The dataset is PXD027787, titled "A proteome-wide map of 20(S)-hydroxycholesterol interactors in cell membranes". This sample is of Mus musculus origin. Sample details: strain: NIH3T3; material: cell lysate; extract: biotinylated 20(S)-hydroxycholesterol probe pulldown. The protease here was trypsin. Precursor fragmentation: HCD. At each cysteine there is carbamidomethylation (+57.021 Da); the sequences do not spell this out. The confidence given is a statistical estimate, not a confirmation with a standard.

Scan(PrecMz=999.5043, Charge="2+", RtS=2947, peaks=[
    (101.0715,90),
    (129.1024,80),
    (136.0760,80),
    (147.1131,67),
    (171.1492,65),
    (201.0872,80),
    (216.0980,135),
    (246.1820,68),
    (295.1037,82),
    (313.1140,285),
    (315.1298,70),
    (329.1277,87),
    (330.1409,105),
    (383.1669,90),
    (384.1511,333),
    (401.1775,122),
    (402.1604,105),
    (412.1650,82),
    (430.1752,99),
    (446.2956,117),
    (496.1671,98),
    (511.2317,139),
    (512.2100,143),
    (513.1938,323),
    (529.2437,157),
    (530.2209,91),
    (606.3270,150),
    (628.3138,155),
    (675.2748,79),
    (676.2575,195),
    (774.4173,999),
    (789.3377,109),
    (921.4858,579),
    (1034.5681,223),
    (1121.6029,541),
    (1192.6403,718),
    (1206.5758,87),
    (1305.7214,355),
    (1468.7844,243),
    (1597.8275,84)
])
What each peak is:
- 147.1131: y1 +K
- 246.1820: y2 +V
- 446.2956: y4 +TV
- 606.3270: y5 +C
- 774.4173: y7 +PA
- 921.4858: y8 +F
- 1034.5681: y9 +L
- 1121.6029: y10 +S
- 1192.6403: y11 +A
- 1305.7214: y12 +L
- 1468.7844: y13 +Y
- 1597.8275: y14 +E
- 216.0980: b2 +QS
- 330.1409: b3 +N
- 401.1775: b4 +A
- 530.2209: b5 +E
- 129.1024: y1-H2O
- 313.1140: b3-NH3
- 383.1669: b4-H2O
- 384.1511: b4-NH3
- 512.2100: b5-H2O
- 513.1938: b5-NH3
- 675.2748: b6-H2O
- 676.2575: b6-NH3
- 789.3377: b7-NH3
- 1206.5758: b11-H2O
- 101.0715: a1
- 201.0872: int(AE)
- 315.1298: int(NAE)
- 329.1277: int(PAC)
- 402.1604: int(SNAE)
- 430.1752: int(PACT)
- 529.2437: int(PACTV)
- 628.3138: int(PACTVV)
- 136.0760: immonium Y
ID: QSNAEYLASLFPACTVVK
Confidence: 0.99
Formula: C89H140N22O28S
Monoisotopic mass: 1996.9928 Da
Matched intensity: 94%
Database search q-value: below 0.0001
Neutral mass: 1996.994 Da
Stretches of unproven order: Q1-S2, P12-A13, T15-V16